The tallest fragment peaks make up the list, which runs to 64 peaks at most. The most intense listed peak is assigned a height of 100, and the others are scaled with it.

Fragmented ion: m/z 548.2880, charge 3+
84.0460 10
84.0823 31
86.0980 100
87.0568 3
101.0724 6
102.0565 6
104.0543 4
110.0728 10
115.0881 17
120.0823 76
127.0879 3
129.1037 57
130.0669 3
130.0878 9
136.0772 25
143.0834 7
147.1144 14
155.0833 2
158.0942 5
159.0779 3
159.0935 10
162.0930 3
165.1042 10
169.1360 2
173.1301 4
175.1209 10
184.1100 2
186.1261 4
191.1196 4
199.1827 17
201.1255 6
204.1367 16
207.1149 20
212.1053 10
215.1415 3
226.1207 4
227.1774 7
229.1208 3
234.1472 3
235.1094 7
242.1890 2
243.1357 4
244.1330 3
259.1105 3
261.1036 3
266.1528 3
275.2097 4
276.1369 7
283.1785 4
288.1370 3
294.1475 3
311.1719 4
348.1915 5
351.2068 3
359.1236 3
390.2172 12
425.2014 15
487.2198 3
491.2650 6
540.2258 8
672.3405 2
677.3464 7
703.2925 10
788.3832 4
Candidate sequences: none found
Precursor neutral mass: 1641.842 Da

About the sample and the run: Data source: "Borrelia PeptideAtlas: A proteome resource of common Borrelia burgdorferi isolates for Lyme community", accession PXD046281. The specimen is from Borreliella burgdorferi. Recorded for this sample: strain: B31; time: stationary phase; method: Q Exactive.